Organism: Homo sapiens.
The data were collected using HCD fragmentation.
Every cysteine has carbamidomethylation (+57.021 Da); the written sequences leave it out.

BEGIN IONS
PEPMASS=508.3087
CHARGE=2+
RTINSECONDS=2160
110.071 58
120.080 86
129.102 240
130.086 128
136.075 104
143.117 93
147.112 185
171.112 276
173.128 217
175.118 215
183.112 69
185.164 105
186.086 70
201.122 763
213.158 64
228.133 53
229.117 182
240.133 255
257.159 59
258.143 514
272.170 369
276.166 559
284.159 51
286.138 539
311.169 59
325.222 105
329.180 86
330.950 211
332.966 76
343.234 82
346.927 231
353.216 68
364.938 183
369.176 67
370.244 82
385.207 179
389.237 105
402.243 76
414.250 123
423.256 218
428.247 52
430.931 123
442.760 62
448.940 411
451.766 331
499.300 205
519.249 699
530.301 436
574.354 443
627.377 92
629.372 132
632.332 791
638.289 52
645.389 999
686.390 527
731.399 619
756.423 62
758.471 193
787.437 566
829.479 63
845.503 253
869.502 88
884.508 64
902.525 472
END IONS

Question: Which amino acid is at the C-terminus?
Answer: K = lysine.

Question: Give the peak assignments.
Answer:
  147.112 y(1)
  389.237 y(3)
  574.354 y(5)
  645.389 y(6)
  758.471 y(7)
  845.503 y(8)
  423.256 y(8)^2
  902.525 y(9)
  451.766 y(9)^2
  171.112 b(2)
  258.143 b(3)
  627.377 b(7)
  869.502 b(9)
  129.102 y(1)-18
  130.086 y(1)-17
  414.250 y(8)-18^2
  884.508 y(9)-18
  442.760 y(9)-18^2
  240.133 b(3)-18
  353.216 b(4)-18
  143.117 a(2)
  499.300 parent-18^2
  257.159 int AGK
  329.180 int GSIA
  370.244 int IAGK
  428.247 int GKLE

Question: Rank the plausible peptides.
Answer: LGSIAGKLEK (prob. 0.99)

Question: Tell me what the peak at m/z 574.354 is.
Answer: m/z 574.354 is y(5): the last 5 residues (GKLEK), charge 1+.

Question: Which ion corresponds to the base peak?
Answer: The ion y(6) accounts for m/z 645.389: the last 6 residues (AGKLEK), charge 1+.